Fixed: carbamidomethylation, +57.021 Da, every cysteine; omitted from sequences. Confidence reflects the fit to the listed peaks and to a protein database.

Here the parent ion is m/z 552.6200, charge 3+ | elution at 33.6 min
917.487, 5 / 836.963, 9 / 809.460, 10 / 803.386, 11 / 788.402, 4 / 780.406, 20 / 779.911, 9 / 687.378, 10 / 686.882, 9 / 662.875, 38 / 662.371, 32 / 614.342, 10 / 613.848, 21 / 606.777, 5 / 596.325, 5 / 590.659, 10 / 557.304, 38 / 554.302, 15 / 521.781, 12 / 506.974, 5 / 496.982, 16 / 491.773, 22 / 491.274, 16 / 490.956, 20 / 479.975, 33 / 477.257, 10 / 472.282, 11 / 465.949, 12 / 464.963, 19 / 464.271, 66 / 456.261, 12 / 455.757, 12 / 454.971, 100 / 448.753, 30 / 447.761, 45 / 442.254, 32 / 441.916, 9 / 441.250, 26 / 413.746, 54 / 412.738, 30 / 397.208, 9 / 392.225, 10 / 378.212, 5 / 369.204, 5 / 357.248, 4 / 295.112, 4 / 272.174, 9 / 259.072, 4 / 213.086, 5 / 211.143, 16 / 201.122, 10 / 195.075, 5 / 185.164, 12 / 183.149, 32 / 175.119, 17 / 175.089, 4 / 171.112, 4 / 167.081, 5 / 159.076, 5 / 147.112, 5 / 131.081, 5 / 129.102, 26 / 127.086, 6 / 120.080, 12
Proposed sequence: [Carbamyl]-MGTPLADTPTRPVTR
Conf.: near certain, 99%
Not ruled out: none close
Molecular formula: C69H118N22O23S
Matched intensity: 32%
Organism: Homo sapiens
Measured neutral mass: 1654.838 Da
Stretches of unproven order: M1-T3, P9-R11, P12-T14
Peak assignments:
y1 175.119
internal PLAD 397.208
y7^2+ 413.746
y12^3+ 441.916
y8-NH3^2+ 455.757
y8-NH3^2+ isotope 456.261
y8^2+ 464.271
y4 472.282
y9^2+ 521.781
y10^2+ 557.304
y11^2+ 613.848
y12^2+ 662.371
y12^2+ isotope 662.875
y7-NH3 809.460

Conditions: Sample origin: Homo sapiens. The fragments were produced by HCD.